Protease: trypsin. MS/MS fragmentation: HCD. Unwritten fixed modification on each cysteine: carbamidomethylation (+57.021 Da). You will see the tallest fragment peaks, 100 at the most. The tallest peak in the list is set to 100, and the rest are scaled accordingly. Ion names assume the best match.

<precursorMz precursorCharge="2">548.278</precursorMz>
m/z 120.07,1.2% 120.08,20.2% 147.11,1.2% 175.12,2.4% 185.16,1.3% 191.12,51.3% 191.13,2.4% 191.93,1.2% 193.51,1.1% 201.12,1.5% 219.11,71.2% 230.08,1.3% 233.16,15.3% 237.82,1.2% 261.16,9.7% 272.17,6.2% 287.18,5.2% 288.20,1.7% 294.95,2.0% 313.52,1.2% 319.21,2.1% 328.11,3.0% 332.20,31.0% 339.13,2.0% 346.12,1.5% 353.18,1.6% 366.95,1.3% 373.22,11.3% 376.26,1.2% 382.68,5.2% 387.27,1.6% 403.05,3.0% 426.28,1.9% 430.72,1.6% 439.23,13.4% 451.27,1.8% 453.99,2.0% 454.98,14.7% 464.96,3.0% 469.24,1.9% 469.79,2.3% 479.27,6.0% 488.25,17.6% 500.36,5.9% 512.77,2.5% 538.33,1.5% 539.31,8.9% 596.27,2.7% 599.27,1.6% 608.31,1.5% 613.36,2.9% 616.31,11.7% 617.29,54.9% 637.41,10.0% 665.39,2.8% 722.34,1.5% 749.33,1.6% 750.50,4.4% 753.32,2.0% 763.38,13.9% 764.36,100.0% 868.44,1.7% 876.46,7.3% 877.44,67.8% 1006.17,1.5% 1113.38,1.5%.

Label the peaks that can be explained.
120.08 -> F immonium, 175.12 -> y1+, 191.12 -> a2+, 219.11 -> b2+, 233.16 -> int. FL-CO, 261.16 -> int. FL, 272.17 -> y2+, 328.11 -> int. Q[+0.9840]DT-H2O, 332.20 -> b3+, 346.12 -> int. Q[+0.9840]DT, 373.22 -> y3+, 382.68 -> y6++, 439.23 -> y7++, 451.27 -> a4+, 479.27 -> b4+, 488.25 -> y4+, 608.31 -> b5+, 617.29 -> y5+, 764.36 -> y6+, 877.44 -> y7+

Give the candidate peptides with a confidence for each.
  AFLFQ[+0.9840]DTPR | 0.99

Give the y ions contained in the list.
y1, y2, y3, y4, y5, y6 and y7.